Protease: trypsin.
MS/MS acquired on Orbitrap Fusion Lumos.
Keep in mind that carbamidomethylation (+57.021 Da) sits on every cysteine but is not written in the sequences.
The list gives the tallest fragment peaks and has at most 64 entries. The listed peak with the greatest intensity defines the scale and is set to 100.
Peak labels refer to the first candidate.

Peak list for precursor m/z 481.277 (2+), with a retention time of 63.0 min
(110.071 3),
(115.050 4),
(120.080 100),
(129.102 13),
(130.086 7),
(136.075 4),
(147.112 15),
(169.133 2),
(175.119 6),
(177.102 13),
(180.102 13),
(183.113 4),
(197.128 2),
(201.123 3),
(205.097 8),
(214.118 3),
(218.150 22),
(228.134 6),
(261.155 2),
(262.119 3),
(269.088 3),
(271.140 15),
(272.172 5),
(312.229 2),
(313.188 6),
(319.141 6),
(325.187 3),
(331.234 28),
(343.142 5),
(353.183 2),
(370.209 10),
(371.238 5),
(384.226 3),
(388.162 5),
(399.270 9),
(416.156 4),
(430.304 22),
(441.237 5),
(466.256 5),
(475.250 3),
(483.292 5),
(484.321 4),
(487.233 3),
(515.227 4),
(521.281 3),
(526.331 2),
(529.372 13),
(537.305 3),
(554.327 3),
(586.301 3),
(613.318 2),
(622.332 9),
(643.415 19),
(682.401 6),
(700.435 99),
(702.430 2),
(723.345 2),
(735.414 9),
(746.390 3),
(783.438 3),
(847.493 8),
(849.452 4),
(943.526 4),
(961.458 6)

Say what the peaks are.
y1 = 147.112, y2 = 218.150, y3 = 331.234, y4 = 430.304, y5 = 529.372, y6 = 643.415, y7 = 700.435, b2 = 115.050, b3 = 262.119, b4 = 319.141, y1-H2O = 129.102, y1-NH3 = 130.086, y2-NH3 = 201.123, b5-NH3 = 416.156, b6-NH3 = 515.227, internal GF-CO = 177.102, internal GF = 205.097, internal NV = 214.118, internal GNV = 271.140, internal VVL = 312.229, internal NVV = 313.188, internal GNVV = 370.209, immonium F = 120.080

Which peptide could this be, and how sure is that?
GGFGNVVLAK
Chance of being right: 99%

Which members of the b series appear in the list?
b2, b3 and b4.

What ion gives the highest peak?
It is immonium F at m/z 120.080: the immonium ion of phenylalanine.

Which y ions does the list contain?
y1, y2, y3, y4, y5, y6 and y7.

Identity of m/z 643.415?
m/z 643.415 corresponds to y6, i.e. the last 6 residues (NVVLAK), charge 1+.